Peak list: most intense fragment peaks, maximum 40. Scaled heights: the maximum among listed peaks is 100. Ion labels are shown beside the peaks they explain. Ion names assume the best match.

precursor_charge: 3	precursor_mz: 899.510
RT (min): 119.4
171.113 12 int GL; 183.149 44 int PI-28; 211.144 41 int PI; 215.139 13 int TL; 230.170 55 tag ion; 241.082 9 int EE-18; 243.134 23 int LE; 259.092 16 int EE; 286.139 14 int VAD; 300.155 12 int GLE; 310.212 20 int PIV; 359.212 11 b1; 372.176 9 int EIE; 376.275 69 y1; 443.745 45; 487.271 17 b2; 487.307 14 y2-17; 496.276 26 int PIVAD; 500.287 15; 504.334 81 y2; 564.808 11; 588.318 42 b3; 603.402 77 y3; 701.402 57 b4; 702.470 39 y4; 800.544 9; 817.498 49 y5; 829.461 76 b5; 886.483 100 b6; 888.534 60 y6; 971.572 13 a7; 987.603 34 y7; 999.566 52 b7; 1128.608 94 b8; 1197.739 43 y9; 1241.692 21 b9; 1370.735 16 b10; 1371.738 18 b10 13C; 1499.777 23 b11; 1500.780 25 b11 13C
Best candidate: (+229.16)-EQTLQGLEIEEPIVADVVQK(+229.16), 99%
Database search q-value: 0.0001 | Protein: Phosphopantothenoylcysteine synthetase, isoform C (Ppcs, E2QD26) | Organism: Drosophila melanogaster | Observed mass: 2695.508 Da | Residues whose order the peaks leave open: P12-I13

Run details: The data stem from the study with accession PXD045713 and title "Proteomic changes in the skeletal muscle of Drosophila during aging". The sample is from Drosophila melanogaster. The sample: run type: fraction series; strain: w1118; material: thorax (skeletal muscle), male; mixed conditions: age 1 week and 8 weeks; fraction: 6. Cleavage enzyme: trypsin. Mass spectrometer Orbitrap Fusion, fragmentation HCD.